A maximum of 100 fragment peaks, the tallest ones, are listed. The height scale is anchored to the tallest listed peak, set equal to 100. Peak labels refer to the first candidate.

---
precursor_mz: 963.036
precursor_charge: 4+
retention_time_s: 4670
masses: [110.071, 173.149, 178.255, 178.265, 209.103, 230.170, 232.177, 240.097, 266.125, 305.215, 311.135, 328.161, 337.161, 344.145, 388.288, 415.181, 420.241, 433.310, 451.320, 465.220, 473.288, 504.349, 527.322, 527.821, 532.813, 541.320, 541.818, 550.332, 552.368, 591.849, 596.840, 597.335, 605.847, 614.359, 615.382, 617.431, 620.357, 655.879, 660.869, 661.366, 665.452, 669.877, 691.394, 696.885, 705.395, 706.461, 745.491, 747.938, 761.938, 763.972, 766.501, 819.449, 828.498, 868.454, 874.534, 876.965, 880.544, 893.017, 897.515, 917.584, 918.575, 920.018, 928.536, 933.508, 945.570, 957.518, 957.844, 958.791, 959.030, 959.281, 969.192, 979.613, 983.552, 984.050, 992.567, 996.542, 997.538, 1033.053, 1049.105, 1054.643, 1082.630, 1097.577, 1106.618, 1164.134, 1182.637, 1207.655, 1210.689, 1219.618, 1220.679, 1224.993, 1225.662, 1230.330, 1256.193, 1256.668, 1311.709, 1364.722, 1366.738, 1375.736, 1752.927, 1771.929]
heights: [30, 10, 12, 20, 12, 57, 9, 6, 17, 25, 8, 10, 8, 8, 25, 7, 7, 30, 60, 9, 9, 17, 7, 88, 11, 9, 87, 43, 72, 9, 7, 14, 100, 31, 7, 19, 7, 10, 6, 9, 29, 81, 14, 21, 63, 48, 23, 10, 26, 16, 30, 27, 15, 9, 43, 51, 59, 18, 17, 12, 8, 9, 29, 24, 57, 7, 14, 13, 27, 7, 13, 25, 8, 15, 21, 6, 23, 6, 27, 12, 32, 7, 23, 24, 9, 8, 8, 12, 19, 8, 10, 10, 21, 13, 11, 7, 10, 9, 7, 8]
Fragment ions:
* 451.320 = y1
* 552.368 = y2
* 665.452 = y3
* 766.501 = y4
* 880.544 = y5
* 979.613 = y6
* 706.461 = y7^2
* 763.972 = y8^2
* 828.498 = y9^2
* 893.017 = y10^2
* 928.536 = y11^2
* 992.567 = y12^2
* 1049.105 = y13^2
* 1106.618 = y14^2
* 1164.134 = y15^2
* 1220.679 = y16^2
* 1256.193 = y17^2
* 504.349 = b2
* 617.431 = b3
* 745.491 = b4
* 874.534 = b5
* 945.570 = b6
* 473.288 = b6^2
* 1082.630 = b7
* 541.818 = b7^2
* 1210.689 = b8
* 605.847 = b8^2
* 669.877 = b9^2
* 705.395 = b10^2
* 761.938 = b11^2
* 819.449 = b12^2
* 1752.927 = b13
* 876.965 = b13^2
* 933.508 = b14^2
* 997.538 = b15^2
* 1033.053 = b16^2
* 1097.577 = b17^2
* 1219.618 = b19^2
* 957.518 = b20^3
* 433.310 = y1-H2O
* 920.018 = y11-NH3^2
* 983.552 = y12-H2O^2
* 984.050 = y12-NH3^2
* 1311.709 = y18-NH3^2
* 1375.736 = y19-NH3^2
* 532.813 = b7-H2O^2
* 596.840 = b8-H2O^2
* 597.335 = b8-NH3^2
* 660.869 = b9-H2O^2
* 661.366 = b9-NH3^2
* 696.885 = b10-NH3^2
* 868.454 = b13-NH3^2
* 209.103 = int(AH)
* 266.125 = int(HQ)
* 328.161 = int(QQA)
* 337.161 = int(AHQ)
* 344.145 = int(LDD)
* 415.181 = int(ALDD)
* 465.220 = int(AHQQ)
* 110.071 = H immonium
* 305.215 = whole tag
* 957.844 = b20^3 isotope
Call: K[TMTpro]ALQEAHQQALDDLQAEEDK[TMTpro]VNTLTK[TMTpro] (99%)
Calculated monoisotopic mass: 3848.1101 Da
Matched intensity: 73%
Cleavages seen: 24 of 25
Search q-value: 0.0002

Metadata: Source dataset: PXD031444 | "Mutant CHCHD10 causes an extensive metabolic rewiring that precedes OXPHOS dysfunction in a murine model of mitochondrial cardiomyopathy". Sample from Mus musculus. Experimental condition: material: heart. Digestion was done with trypsin. Fragmentation: HCD; instrument: Orbitrap Fusion Lumos.